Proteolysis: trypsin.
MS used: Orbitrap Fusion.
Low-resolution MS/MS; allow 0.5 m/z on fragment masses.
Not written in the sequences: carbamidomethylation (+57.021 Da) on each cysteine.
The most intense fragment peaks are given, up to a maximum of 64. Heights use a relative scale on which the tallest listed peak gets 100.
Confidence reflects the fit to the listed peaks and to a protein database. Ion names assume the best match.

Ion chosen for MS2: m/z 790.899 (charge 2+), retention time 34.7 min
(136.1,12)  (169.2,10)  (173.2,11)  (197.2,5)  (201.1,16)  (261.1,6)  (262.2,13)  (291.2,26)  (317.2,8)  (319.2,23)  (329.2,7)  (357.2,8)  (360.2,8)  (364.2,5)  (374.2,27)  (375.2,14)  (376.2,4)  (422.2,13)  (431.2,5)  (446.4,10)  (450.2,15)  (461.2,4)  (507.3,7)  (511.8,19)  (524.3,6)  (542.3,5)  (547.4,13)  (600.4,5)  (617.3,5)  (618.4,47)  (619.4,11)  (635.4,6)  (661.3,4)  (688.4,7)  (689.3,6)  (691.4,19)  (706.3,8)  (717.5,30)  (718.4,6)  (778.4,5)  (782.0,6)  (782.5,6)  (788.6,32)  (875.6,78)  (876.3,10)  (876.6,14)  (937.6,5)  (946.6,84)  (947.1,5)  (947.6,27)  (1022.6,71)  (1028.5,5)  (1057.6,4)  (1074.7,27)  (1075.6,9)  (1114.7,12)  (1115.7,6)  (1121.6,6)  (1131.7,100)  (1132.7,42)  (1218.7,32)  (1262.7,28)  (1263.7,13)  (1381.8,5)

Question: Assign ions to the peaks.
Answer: 262.2 -> y2 | 446.4 -> y4 | 547.4 -> y5 | 618.4 -> y6 | 717.5 -> y7 | 788.6 -> y8 | 875.6 -> y9 | 946.6 -> y10 | 1074.7 -> y11 | 1131.7 -> y12 | 1262.7 -> y13 | 319.2 -> b4 | 450.2 -> b5 | 507.3 -> b6 | 635.4 -> b7 | 706.3 -> b8 | 357.2 -> y3-18 | 600.4 -> y6-18 | 1057.6 -> y11-17 | 1114.7 -> y12-17 | 617.3 -> b7-18 | 688.4 -> b8-18 | 291.2 -> a4 | 422.2 -> a5 | 782.0 -> parent-18^2 | 619.4 -> y6 13C | 718.4 -> y7 13C | 1075.6 -> y11 13C | 1115.7 -> y12-17 13C | 1132.7 -> y12 13C | 1263.7 -> y13 13C

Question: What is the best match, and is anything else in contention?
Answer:
* GGGFMGQASAVATAISR (0.99)

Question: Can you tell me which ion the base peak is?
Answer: At m/z 1131.7 the ion is y12, which denotes the last 12 residues (GQASAVATAISR), charge 1+.